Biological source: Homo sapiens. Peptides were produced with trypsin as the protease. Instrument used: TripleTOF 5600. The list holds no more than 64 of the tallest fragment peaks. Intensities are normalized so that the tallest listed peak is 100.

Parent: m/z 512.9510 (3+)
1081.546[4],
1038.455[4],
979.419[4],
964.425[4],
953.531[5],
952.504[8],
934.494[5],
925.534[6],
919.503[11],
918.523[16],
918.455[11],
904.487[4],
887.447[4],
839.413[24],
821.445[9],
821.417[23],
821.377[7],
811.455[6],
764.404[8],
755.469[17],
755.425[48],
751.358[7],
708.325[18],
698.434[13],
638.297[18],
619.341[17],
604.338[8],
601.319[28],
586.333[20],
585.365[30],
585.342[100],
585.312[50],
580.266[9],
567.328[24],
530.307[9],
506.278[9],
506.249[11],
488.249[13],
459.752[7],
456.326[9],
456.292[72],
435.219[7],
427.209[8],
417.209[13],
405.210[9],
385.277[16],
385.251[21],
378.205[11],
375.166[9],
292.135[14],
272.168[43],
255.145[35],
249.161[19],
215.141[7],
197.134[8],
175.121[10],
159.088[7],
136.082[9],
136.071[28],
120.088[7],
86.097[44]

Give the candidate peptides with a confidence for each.
AGYLTLYGIEALPR
Estimated confidence: near certain, 99%
Lower-ranked matches: -

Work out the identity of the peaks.
y5 at 585.342, y4 at 456.292, y7 at 755.425, imm L/I at 86.097, y2 at 272.168, y2-17 at 255.145, b6-18 at 601.319, y5-18 at 567.328, b8 at 839.413, b8-18 at 821.417, y3 at 385.251, b6 at 619.341, b3 at 292.135, b5-18 at 488.249, b5 at 506.249, y1 at 175.121, b4 at 405.210, b7-18 at 764.404, b9 at 952.504, internal GYLT at 435.219, y8^2 at 459.752, b9-18 at 934.494, b10 at 1081.546

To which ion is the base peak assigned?
It is y5 at m/z 585.342: the last 5 residues (EALPR), charge 1+.

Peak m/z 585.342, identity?
Peak m/z 585.342 -> y5: the last 5 residues (EALPR), charge 1+.

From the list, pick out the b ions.
b3, b4, b5, b6, b8, b9 and b10.